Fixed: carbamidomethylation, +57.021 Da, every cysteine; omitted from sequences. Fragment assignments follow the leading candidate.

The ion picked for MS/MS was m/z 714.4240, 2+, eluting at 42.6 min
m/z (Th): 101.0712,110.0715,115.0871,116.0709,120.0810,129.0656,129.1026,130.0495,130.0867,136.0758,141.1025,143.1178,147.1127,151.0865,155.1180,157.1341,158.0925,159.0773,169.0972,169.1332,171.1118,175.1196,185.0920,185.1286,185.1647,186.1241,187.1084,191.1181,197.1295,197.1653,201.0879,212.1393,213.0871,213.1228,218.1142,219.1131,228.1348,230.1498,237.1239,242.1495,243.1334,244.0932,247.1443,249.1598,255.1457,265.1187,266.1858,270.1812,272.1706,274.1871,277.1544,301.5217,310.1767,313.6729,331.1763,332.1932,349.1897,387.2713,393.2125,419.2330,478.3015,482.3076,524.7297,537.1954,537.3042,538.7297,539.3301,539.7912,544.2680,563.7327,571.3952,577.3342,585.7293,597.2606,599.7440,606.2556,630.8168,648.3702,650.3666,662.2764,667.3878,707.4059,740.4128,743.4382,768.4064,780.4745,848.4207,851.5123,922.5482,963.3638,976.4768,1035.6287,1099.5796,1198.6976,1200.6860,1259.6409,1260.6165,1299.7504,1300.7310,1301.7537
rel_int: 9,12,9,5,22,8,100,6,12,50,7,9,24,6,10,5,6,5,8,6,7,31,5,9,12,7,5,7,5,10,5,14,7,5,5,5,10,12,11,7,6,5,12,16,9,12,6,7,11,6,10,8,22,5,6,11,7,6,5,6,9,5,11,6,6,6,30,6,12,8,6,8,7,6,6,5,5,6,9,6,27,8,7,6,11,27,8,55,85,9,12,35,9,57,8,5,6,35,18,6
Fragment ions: Q immonium at 101.0712, Y immonium at 136.0758, int(LA-CO) at 157.1341, y1-NH3 at 158.0925, y1 at 175.1196, int(LA) at 185.1286, b2-H2O at 212.1393, b2-NH3 at 213.1228, b2 at 230.1498, int(TY-CO) at 237.1239, int(IQ) at 242.1495, int(YL-CO) at 249.1598, y2-NH3 at 255.1457, int(TY) at 265.1187, y2 at 272.1706, int(YL) at 277.1544, b3 at 393.2125, y4 at 482.3076, y5 at 539.3301, b5 at 577.3342, b6 at 648.3702, y12(2+) at 650.3666, y6 at 667.3878, b7-H2O at 743.4382, y7 at 780.4745, y8 at 851.5123, y9 at 922.5482, y10 at 1035.6287, y11 at 1198.6976, y12 at 1299.7504
Call: KTYLAAIQGPLPR
How sure: high, 99%
Mods: none; Elemental formula: C66H110N18O17; Calculated mass: 1426.8296 Da; Error: +2.7 ppm; Explained intensity: 48%; Bond coverage: 11 of 12; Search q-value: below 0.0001; Source protein: Pseudouridine synthase (OGH68_07635, A0ABY6I3M3); Protein positions: 261-273; Species: Streptomyces peucetius; Residues the ladder does not order: P10-L11

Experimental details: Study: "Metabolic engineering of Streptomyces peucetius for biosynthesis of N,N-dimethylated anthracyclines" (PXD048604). Taxonomy: Streptomyces peucetius subsp. caesius. The protease here was trypsin. Precursors were fragmented using HCD; instrument: Q Exactive HF.